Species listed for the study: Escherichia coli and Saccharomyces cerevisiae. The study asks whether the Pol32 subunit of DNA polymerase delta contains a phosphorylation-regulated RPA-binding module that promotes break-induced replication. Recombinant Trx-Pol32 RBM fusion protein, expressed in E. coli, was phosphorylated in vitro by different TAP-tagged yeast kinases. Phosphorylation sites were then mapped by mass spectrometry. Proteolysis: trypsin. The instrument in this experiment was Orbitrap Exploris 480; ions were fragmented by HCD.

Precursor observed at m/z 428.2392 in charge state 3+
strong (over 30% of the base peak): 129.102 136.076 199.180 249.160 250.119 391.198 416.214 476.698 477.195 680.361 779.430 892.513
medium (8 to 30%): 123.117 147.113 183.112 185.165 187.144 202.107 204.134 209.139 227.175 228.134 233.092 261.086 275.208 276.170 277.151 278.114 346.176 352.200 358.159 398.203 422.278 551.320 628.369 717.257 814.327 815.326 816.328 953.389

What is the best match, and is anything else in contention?
1. INYLVEEFKK | 0.99

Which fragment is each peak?
y1 +K 147.113; y2 +K 275.208; y3 +F 422.278; y4 +E 551.320; y5 +E 680.361; y6 +V 779.430; y7 +L 892.513; b2 +IN 228.134; b3 +Y 391.198; y1-H2O 129.102; VEE internal 358.159; Y immonium 136.076

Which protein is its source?
Chaperone protein DnaK (dnaK, P0A6Z0, Escherichia coli), residues 237 to 246.

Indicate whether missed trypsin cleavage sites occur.
Missed after K9; count 1.

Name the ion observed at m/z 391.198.
The peak at m/z 391.198 is the ion b3, which here means the first 3 residues (INY), charge 1+.